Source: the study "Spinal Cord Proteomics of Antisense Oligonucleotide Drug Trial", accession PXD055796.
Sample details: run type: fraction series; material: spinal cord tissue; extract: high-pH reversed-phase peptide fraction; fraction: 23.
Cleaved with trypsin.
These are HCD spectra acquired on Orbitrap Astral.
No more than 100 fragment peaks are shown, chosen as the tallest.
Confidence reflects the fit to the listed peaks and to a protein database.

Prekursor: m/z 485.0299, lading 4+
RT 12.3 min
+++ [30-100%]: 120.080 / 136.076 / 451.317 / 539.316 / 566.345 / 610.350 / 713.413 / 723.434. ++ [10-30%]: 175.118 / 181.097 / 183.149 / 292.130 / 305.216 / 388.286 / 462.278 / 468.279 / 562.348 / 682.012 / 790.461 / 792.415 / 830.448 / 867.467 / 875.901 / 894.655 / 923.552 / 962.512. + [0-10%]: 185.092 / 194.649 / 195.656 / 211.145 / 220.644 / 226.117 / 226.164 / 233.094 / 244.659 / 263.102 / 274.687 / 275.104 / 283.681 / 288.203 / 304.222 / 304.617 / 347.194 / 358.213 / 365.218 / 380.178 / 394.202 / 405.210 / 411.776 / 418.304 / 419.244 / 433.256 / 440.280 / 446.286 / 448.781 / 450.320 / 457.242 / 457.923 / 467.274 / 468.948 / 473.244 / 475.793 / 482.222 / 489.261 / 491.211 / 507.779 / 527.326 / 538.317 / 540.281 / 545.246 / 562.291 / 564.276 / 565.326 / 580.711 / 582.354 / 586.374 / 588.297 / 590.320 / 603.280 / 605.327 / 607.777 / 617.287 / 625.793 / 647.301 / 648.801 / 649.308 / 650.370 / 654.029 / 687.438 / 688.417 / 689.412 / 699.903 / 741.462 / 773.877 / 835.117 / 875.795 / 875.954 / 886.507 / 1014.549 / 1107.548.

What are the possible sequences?
(tmtpro)-YAALYQPLFDK(tmtpro) (confidence 99%)

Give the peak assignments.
{"imm F": 120.08, "imm Y": 136.08, "PL-CO internal": 183.15, "PL internal": 211.15, "QP internal": 226.12, "y1(2+)": 226.16, "FD internal": 263.10, "y2(2+)": 283.68, "YQ internal": 292.13, "cleaved tag": 305.22, "PLF internal": 358.21, "LYQ internal": 405.21, "a1": 440.28, "y1": 451.32, "y5(2+)": 462.28, "b1": 468.28, "b2": 539.32, "y2": 566.35, "a3": 582.35, "b3": 610.35, "y9(2+)": 699.90, "y3": 713.41, "b4": 723.43, "b5": 886.51, "y5": 923.55, "b6": 1014.55}

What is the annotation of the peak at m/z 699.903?
Ion: y9(2+). m/z: 699.903. Corresponds to the last 9 residues (ALYQPLFDK), charge 2+.

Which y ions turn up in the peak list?
y1, y2, y3, y5 and y9.